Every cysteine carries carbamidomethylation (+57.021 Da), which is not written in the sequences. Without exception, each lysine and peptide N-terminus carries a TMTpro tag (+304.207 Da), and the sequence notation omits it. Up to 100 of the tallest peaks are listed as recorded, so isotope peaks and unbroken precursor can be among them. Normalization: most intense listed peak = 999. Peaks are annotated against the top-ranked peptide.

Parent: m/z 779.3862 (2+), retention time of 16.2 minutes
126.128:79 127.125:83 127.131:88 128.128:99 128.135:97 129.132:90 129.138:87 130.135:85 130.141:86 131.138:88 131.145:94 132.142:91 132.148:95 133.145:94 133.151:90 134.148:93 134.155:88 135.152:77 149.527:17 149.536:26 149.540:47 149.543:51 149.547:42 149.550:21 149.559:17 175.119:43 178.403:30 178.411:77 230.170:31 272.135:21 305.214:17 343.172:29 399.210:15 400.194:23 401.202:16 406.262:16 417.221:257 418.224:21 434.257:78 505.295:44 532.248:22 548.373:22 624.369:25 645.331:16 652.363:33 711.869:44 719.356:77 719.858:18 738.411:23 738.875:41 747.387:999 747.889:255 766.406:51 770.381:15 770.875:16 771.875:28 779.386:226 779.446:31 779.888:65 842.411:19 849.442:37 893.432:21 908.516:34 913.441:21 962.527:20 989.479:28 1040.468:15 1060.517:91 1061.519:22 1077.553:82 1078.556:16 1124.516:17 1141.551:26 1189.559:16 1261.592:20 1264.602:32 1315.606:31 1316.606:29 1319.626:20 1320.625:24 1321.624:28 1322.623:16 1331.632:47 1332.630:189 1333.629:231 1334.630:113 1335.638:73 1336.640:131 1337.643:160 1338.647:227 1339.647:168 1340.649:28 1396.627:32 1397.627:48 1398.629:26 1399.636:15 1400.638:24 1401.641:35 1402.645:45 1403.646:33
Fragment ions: y1 = 175.119 | y3 = 417.221 | y4 = 532.248 | y5 = 645.331 | y9 = 1124.516 | b1 = 434.257 | b2 = 505.295 | b3 = 652.363 | b4 = 766.406 | b5 = 913.441 | b7 = 1141.551 | y2-NH3 = 272.135 | y3-H2O = 399.210 | y3-NH3 = 400.194 | y7-CH4SO = 842.411 | y8-CH4SO = 989.479 | y9-CH4SO = 1060.517 | b5-CH4SO = 849.442 | b6-CH4SO = 962.527 | b7-CH4SO = 1077.553 | a1 = 406.262 | a3 = 624.369 | a4 = 738.411 | precursor-CH4SO 2+ = 747.387 | precursor-H2O 2+ = 770.381 | precursor-NH3 2+ = 770.875 | precursor 2+ = 779.386 | cleaved tag = 305.214 | reporter = 126.128 | reporter = 127.125 | reporter = 127.131 | reporter = 128.128 | reporter = 128.135 | reporter = 129.132 | reporter = 129.138 | reporter = 130.135 | reporter = 130.141 | reporter = 131.138 | reporter = 131.145 | reporter = 132.142 | reporter = 132.148 | reporter = 133.145 | reporter = 133.151 | reporter = 134.148 | reporter = 134.155 | reporter = 135.152 | y3 isotope = 418.224 | precursor-CH4SO 2+ isotope = 747.889 | precursor 2+ isotope = 779.888 | y9-CH4SO isotope = 1061.519 | b7-CH4SO isotope = 1078.556
Best match: EAFNM(ox)IDQNR - high
Modifications: oxidation on M5 | Formula: C59[13C]7H105N17[15N]2O22S | Monoisotopic mass: 1556.7578 Da | Bonds covered: 8 of 9 | Residues whose order the peaks leave open: Q8-N9

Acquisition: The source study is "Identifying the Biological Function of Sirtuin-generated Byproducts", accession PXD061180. Origin (species): Homo sapiens. Sample details: strain: HCT116; material: cell lysate; extract: soluble fraction after 48-58 °C heat gradient; multiplexed treatments: water control, O-acetyl-ADP-ribose, ADP-ribose, nicotinamide, NAD, AMP (1 mM each). Digestion: trypsin. Note that the data were acquired on Orbitrap Fusion Lumos with HCD fragmentation.